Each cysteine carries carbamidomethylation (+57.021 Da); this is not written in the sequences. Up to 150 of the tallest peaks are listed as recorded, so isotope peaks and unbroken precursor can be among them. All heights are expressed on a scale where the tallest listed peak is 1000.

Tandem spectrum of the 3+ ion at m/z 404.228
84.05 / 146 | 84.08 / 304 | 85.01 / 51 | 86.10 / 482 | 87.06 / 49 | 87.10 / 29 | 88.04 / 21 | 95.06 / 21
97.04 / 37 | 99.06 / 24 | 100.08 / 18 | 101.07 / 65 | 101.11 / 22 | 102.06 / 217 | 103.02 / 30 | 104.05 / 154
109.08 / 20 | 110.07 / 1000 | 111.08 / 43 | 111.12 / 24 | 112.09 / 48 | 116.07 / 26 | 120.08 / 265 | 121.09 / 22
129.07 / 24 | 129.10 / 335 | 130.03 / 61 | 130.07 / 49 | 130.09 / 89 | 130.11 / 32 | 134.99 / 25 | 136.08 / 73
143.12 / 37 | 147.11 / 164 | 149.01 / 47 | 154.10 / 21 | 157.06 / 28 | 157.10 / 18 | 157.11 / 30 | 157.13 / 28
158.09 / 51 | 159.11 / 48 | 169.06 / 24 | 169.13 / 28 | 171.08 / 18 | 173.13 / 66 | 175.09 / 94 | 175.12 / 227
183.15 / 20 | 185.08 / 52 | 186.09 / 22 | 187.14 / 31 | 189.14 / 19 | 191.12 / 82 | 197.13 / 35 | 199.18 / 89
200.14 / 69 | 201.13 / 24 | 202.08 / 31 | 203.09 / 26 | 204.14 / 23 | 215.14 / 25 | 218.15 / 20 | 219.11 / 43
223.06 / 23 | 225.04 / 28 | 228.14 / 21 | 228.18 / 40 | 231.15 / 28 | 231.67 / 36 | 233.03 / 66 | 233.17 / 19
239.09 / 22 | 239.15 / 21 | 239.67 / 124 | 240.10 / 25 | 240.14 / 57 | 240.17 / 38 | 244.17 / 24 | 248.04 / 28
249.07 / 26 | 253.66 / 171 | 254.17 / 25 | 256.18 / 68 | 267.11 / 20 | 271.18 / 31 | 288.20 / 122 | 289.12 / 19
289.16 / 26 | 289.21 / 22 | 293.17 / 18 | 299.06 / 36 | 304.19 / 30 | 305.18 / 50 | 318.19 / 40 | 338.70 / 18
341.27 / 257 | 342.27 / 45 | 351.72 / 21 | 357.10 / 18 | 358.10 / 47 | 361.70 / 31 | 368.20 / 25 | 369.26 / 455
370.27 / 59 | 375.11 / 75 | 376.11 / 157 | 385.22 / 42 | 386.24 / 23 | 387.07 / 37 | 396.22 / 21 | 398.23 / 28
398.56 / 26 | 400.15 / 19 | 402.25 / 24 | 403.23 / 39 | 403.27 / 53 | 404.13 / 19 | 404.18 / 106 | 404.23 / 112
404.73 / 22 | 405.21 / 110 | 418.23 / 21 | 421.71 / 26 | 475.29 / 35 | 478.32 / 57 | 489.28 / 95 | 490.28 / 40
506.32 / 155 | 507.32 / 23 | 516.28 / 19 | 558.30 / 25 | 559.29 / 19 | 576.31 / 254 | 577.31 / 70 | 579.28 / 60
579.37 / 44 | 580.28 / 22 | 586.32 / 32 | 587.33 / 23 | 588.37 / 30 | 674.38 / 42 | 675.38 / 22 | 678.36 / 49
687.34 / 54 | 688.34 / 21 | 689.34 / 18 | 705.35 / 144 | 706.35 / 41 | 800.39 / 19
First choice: RVIHESSNLR - secure
Mods: none
Share of listed intensity explained: 54%
Cleavages seen: 8 of 9
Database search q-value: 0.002
Observed mass: 1209.662 Da
Cleavage: one end was not made by the enzyme
Stretches of unproven order: R1-V2
Peak assignments: 175.12 y1, 288.20 y2, 402.25 y3, 489.28 y4, 576.31 y5, 705.35 y6, 421.71 y7++, 256.18 b2, 369.26 b3, 506.32 b4, 253.66 b4++, 318.19 b5++, 361.70 b6++, 157.11 y1-H2O, 158.09 y1-NH3, 271.18 y2-NH3, 385.22 y3-NH3, 558.30 y5-H2O, 559.29 y5-NH3, 687.34 y6-H2O, 239.15 b2-NH3, 120.08 b2-NH3++, 396.22 b7-H2O++, 228.18 a2, 341.27 a3, 478.32 a4, 398.23 precursor-H2O+++, 398.56 precursor-NH3+++, 404.23 precursor+++, 200.14 int. NL-CO, 202.08 int. SN, 228.14 int. NL, 267.11 int. HE, 289.12 int. SSN, 84.05 imm E-H2O, 86.10 imm L/I, 87.06 imm N, 102.06 imm E, 110.07 imm H, 112.09 imm R-NH3, 87.10 imm L/I iso1, 111.08 imm H iso1, 254.17 b4++ iso1, 289.21 y2 iso1, 342.27 a3 iso1, 370.27 b3 iso1, 490.28 y4 iso1, 507.32 b4 iso1, 577.31 y5 iso1, 688.34 y6-H2O iso1, 706.35 y6 iso1

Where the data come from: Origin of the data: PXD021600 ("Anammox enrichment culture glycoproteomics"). The study's record names Candidatus Kuenenia stuttgartensis and Candidatus Brocadia sapporoensis. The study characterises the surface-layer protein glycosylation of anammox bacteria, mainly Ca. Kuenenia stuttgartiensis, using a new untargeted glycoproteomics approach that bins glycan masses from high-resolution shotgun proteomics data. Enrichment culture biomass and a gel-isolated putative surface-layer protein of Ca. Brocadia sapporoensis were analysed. Digestion protease: trypsin. Mass spectrometer: Q Exactive. Fragmentation method: HCD.